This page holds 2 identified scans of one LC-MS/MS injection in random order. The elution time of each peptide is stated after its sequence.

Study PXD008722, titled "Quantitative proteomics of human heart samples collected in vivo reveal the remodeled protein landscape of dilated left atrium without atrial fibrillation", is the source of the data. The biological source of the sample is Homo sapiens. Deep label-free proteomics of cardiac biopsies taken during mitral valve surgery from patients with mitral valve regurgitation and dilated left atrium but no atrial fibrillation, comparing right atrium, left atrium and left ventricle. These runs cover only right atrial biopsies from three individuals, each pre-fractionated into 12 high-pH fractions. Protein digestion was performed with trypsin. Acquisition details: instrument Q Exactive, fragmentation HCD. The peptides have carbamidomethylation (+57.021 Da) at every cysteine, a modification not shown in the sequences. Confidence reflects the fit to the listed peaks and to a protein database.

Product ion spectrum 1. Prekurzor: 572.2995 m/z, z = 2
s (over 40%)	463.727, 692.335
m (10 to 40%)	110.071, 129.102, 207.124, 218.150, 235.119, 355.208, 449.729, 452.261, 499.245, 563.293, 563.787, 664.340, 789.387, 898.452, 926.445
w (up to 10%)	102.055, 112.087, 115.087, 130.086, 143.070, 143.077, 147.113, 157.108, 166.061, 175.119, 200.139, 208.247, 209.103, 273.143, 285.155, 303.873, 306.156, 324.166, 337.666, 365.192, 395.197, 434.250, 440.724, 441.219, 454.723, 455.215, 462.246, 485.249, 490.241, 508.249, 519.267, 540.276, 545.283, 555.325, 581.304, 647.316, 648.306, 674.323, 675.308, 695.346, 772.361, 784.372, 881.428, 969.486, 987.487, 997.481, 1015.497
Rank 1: RAYATEPHAK - 0.99
Peak labels:
102.06: Imm-E
110.07: Imm-H
112.09: Imm-R-17
129.10: y1-18
130.09: y1-17
147.11: y1
200.14: y2-18
207.12: internal PH-28
209.10: internal HA
218.15: y2
235.12: internal PH
273.14: b5-18^2
306.16: internal PHA
337.67: b6-18^2
355.21: y3
395.20: b7^2
434.25: y4-18
452.26: y4
454.72: b8-18^2
455.22: b8-17^2
462.25: b4
463.73: b8^2
490.24: b9-18^2
499.25: b9^2
545.28: b5-18
563.29: b5
563.79: parent-17^2
581.30: y5
664.34: y6-18
674.32: b6-18
675.31: b6-17
692.34: b6
772.36: b7-17
789.39: b7
898.45: a8
926.45: b8
969.49: y9-18
987.49: y9
997.48: b9
Eluted at 6.2 min

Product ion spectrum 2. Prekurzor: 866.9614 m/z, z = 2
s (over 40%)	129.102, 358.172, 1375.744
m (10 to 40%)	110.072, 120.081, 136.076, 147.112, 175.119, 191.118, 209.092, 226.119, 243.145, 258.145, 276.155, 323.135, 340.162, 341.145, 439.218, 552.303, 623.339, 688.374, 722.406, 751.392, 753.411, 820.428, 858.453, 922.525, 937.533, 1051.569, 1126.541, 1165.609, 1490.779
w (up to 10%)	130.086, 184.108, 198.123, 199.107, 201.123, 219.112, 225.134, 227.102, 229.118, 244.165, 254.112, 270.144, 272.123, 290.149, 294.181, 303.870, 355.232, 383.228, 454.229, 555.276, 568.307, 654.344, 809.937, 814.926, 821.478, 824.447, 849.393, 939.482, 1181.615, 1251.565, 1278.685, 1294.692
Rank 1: NKDPLNETVVALYQ[Deamidated]K - 0.99
Peak labels:
129.10: y1-18
130.09: y1-17
136.08: Imm-Y
147.11: y1
201.12: internal TV
225.13: b2-18
226.12: b2-17
243.15: b2
258.15: y2-18
276.16: y2
340.16: b3-18
341.15: b3-17
358.17: b3
439.22: y3
454.23: internal PLNE
552.30: y4
555.28: internal PLNET
568.31: b5
623.34: y5
654.34: internal PLNETV
688.37: y12^2
722.41: y6
809.94: y14^2
821.48: y7
858.45: parent-17^2
922.53: y8
1051.57: y9
1165.61: y10
1181.62: b11
1278.69: y11
1294.69: b12
1375.74: y12
1490.78: y13
Eluted at 43.2 min